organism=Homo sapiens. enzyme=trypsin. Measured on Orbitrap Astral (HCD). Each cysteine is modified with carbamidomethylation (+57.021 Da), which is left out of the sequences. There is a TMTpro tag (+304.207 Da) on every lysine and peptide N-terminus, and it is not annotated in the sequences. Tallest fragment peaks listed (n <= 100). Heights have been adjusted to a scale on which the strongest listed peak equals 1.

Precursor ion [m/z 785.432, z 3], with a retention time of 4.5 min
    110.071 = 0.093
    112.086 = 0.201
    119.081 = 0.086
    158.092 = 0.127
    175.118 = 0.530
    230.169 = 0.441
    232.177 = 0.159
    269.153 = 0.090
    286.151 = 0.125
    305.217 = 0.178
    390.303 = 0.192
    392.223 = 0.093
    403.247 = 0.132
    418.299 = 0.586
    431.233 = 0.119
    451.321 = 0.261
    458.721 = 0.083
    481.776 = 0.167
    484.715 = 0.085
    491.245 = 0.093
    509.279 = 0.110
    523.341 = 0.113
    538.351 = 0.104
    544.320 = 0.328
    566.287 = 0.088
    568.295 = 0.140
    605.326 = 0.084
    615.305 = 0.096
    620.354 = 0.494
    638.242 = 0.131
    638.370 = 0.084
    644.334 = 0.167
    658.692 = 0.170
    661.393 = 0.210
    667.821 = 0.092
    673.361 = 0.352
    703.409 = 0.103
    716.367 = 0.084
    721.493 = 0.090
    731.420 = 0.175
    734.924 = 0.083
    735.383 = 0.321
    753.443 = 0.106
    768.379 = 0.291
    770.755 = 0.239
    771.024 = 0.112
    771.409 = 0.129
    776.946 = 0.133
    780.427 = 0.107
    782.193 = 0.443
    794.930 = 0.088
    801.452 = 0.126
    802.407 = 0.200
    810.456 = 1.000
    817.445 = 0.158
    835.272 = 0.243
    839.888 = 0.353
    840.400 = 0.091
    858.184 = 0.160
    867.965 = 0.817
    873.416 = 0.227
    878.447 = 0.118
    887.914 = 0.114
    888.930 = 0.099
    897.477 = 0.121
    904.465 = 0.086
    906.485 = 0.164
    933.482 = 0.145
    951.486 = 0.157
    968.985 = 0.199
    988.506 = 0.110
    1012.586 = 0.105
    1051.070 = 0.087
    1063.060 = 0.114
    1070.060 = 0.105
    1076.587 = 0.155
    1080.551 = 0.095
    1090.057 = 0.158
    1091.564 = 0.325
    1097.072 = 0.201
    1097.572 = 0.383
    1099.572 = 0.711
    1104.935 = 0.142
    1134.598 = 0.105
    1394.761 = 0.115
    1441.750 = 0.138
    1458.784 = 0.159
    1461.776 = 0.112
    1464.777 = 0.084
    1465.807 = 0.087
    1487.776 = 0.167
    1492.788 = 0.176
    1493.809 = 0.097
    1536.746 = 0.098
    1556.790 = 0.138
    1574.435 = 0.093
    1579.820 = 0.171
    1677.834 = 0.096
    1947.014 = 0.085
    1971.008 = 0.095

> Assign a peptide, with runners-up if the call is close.
LSDDNTIGKEEIQQR
Reliability: confident

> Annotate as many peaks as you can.
| m/z | ion |
|---|---|
| 112.086 | imm R-NH3 |
| 158.092 | y1-NH3 |
| 175.118 | y1 |
| 286.151 | y2-NH3 |
| 390.303 | a1 |
| 418.299 | b1 |
| 431.233 | y3 |
| 544.320 | y4 |
| 620.354 | b3 |
| 673.361 | y5 |
| 735.383 | b4 |
| 753.443 | y10++ |
| 776.946 | b9++ |
| 801.452 | y11-H2O++ |
| 802.407 | y6 |
| 810.456 | y11++ |
| 867.965 | y12++ |
| 897.477 | b11-NH3++ |
| 968.985 | y14++ |

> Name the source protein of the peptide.
Spectrin alpha chain, non-erythrocytic 1 (SPTAN1, Q13813), residues 1830 to 1844.

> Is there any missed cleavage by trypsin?
Uncut after K9; total 1.

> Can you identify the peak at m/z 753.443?
m/z 753.443 is assigned as y10++, that is, the last 10 residues (TIGKEEIQQR), charge 2+.